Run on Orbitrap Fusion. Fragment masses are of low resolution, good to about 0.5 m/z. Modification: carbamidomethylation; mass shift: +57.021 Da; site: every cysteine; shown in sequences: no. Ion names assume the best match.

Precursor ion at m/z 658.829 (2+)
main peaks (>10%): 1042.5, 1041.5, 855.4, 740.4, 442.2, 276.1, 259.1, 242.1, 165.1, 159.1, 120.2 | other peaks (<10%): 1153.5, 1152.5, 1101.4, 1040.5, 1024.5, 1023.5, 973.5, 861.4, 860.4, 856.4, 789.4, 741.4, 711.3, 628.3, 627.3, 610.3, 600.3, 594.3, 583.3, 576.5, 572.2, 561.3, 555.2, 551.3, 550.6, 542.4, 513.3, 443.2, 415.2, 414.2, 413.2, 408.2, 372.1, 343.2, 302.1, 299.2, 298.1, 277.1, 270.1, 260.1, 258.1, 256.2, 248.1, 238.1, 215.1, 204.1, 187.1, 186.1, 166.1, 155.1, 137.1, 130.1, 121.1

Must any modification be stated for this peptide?
The answer is yes: a heavy SILAC label on K10.

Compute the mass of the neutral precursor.
Evaluating 2 × (m/z − 1.00728) gives 1315.643 Da.

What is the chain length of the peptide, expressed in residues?
Residue count: 10.

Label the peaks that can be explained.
[(155.1, "y(1)"), (256.2, "y(2)"), (442.2, "y(3)"), (513.3, "y(4)"), (627.3, "y(5)"), (740.4, "y(6)"), (855.4, "y(7)"), (1041.5, "y(8)"), (276.1, "b(2)"), (137.1, "y(1)-H2O"), (238.1, "y(2)-H2O"), (610.3, "y(5)-NH3"), (1023.5, "y(8)-H2O"), (1024.5, "y(8)-NH3"), (1152.5, "y(9)-NH3"), (258.1, "b(2)-H2O"), (259.1, "b(2)-NH3"), (248.1, "a(2)"), (159.1, "imm. W"), (443.2, "y(3) 13C"), (628.3, "y(5) 13C"), (741.4, "y(6) 13C"), (856.4, "y(7) 13C"), (1042.5, "y(8) 13C"), (1153.5, "y(9)-NH3 13C")]

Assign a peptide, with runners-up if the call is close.
1. FQWDLNAWTK(+8) | 99%

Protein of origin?
Transcription intermediary factor 1-beta (TRIM28, Q13263), residues 391 to 400.

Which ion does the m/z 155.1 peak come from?
Assignment for m/z 155.1: y(1), i.e. the last residue (K), charge 1+.

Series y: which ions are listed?
y1, y2, y3, y4, y5, y6, y7 and y8.